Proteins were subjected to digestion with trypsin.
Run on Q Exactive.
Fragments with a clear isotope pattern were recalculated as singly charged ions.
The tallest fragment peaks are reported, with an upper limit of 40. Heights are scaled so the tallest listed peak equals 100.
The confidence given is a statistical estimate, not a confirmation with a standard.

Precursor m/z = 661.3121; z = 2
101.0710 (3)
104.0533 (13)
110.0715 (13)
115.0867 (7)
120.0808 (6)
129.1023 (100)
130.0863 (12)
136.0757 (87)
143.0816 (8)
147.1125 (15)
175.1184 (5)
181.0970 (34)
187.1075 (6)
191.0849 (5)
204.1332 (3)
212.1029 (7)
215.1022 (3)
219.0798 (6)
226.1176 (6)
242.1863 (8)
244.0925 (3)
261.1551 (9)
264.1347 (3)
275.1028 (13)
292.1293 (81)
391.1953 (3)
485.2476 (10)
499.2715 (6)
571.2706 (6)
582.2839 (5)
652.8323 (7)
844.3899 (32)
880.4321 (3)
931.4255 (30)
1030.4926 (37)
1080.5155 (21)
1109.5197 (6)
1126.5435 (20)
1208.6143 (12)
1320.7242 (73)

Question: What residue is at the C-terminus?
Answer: Lysine, i.e. K.

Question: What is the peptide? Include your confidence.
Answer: YQVSPFDHSNK 0.99

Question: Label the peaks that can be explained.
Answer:
  147.1125 y1
  261.1551 y2
  485.2476 y4
  844.3899 y7
  931.4255 y8
  1030.4926 y9
  292.1293 b2
  391.1953 b3
  129.1023 y1-H2O
  130.0863 y1-NH3
  571.2706 y10-NH3++
  275.1028 b2-NH3
  264.1347 a2
  187.1075 int VS
  101.0710 imm(Q)
  110.0715 imm(H)
  120.0808 imm(F)
  136.0757 imm(Y)

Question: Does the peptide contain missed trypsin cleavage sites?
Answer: No site was missed.

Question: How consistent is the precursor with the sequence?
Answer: The theoretical value, m/z 661.3122, yields a relative error of -0.2 ppm.